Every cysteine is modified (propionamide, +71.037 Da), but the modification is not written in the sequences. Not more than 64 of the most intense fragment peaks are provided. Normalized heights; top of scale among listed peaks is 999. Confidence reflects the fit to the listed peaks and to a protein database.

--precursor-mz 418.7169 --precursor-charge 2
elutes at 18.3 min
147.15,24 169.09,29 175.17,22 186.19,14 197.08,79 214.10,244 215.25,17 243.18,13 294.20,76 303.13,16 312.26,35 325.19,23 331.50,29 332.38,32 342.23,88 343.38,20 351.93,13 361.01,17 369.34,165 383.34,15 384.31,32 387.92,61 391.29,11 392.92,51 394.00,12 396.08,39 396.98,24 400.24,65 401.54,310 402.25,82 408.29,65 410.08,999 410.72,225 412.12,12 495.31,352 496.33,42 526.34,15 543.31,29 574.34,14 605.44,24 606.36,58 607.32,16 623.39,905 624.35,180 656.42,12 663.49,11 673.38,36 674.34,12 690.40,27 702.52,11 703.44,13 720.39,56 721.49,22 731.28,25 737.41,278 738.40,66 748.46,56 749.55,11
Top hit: VNQSNFK (very high, 99%)
PTMs: none
Elemental formula: C36H57N11O12
Monoisotopic mass: 835.4188 Da
Error: +0.5 ppm
Bonds covered: 6 of 6
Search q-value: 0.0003
Source protein: DNA mismatch repair protein MutS (mutS, Q187T6)
Order not shown by the fragments: none
Marked peaks:
147.15 → y1
294.20 → y2
408.29 → y3
495.31 → y4
623.39 → y5
312.26 → y5++
737.41 → y6
369.34 → y6++
214.10 → b2
342.23 → b3
543.31 → b5
690.40 → b6
605.44 → y5-H2O
606.36 → y5-NH3
720.39 → y6-NH3
197.08 → b2-NH3
325.19 → b3-NH3
673.38 → b6-NH3
410.08 → precursor-H2O++
496.33 → y4 isotope
607.32 → y5-NH3 isotope
624.35 → y5 isotope
674.34 → b6-NH3 isotope
721.49 → y6-NH3 isotope
738.40 → y6 isotope

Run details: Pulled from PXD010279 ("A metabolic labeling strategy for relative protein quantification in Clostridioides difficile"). The sample was taken from Clostridioides difficile 630. Cleavage enzyme: trypsin. Fragmentation by CID; spectra measured on LTQ Orbitrap Velos. The fragment scans are low resolution (about ±0.5 m/z).